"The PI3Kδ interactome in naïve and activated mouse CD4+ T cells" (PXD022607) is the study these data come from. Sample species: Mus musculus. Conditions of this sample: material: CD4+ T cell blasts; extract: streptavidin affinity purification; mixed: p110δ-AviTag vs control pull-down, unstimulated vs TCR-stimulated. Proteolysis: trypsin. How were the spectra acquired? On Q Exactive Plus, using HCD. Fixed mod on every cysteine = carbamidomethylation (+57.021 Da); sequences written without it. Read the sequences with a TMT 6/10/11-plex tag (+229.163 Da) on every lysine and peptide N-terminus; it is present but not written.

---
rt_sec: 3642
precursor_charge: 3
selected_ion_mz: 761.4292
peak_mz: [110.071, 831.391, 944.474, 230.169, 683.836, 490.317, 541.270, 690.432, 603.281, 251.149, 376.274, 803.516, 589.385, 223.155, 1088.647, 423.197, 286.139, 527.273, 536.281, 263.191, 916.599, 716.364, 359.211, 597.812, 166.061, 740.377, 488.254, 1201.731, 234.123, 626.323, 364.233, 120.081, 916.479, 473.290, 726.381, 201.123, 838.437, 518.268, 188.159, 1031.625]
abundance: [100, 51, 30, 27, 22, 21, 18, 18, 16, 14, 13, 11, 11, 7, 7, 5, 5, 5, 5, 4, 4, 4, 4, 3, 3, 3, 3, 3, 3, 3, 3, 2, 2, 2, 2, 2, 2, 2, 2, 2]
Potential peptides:
1. EEDIDLHLGDILTVNK: 90%
Modified residues: only the fixed ones | Explained intensity: 94% | Bonds covered: 15 of 15 | Organism: Mus musculus | Measured neutral mass: 2281.266 Da
Labelled peaks: 376.274 -> y1; 490.317 -> y2; 589.385 -> y3; 690.432 -> y4; 803.516 -> y5; 916.599 -> y6; 1031.625 -> y7; 1088.647 -> y8; 1201.731 -> y9; 359.211 -> b1; 488.254 -> b2; 603.281 -> b3; 716.364 -> b4; 831.391 -> b5; 944.474 -> b6; 541.270 -> b7++; 597.812 -> b8++; 626.323 -> b9++; 683.836 -> b10++; 740.377 -> b11++; 473.290 -> y2-NH3; 838.437 -> b13-H2O++; 916.479 -> a6; 201.123 -> internal-TV; 223.155 -> internal-LH-CO; 251.149 -> internal-LH; 286.139 -> internal-LGD; 364.233 -> internal-LHL; 423.197 -> internal-HLGD; 110.071 -> immonium H; 230.169 -> cleaved tag